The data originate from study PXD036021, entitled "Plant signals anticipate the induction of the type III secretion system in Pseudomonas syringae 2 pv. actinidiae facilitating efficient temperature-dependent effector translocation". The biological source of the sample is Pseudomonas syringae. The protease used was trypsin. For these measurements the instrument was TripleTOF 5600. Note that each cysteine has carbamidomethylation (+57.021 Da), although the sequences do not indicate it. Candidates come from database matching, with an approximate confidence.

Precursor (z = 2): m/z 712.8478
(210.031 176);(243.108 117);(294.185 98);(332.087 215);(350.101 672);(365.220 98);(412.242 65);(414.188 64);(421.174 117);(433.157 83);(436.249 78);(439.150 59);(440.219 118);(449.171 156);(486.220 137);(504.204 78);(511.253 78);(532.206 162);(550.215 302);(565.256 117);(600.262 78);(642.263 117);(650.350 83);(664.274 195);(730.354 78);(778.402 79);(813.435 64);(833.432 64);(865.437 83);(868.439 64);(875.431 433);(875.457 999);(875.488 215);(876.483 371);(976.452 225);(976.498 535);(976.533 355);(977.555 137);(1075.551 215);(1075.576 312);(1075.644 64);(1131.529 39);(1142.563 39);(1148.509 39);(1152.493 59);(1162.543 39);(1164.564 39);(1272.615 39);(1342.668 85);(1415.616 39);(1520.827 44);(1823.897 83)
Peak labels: y2 (294.185) | y3 (365.220) | y4 (436.249) | y7 (778.402) | y8 (875.457) | y9 (976.498) | y10 (1075.576) | b3 (350.101) | b4 (449.171) | b5 (550.215) | b3-H2O (332.087) | b5-CH4SO (486.220) | b5-H2O (532.206) | a4 (421.174) | int(PENVA) (511.253)
Call: DSM[+15.9949]VTPENVAAFK [99%]
Mods: oxidation on M3
Intensity explained: 49%
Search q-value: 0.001
Measured neutral mass: 1423.681 Da
Order not fixed by the main ion series: D1-M3, E7-V9, F12-K13